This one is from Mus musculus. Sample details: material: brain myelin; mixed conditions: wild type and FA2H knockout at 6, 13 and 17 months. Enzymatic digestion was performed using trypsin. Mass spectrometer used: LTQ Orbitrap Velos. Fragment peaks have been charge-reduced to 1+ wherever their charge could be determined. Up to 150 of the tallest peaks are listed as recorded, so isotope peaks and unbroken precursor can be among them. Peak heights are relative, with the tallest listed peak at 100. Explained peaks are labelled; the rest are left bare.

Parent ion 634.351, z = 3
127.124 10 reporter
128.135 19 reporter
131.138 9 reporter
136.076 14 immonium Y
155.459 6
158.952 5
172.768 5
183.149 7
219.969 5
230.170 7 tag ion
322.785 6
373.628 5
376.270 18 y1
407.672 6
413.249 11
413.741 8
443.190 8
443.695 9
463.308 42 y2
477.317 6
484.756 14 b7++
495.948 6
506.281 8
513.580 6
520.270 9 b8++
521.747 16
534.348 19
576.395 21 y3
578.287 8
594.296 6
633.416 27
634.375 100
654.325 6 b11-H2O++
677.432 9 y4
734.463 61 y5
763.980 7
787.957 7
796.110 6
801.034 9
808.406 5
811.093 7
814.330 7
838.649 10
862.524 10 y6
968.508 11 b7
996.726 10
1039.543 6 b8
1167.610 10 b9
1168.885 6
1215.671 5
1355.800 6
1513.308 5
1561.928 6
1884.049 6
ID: GFK[TMT6plex]GAYDAQGTLSK[TMT6plex] - high, 90%
Elemental formula: C80[13C]8H139N19[15N]2O25; Calculated monoisotopic mass: 1900.0460 Da; Explained intensity: 42%; Cleavages seen: 7 of 13; Neutral mass: 1900.031 Da; Residues the ladder does not order: G1-D7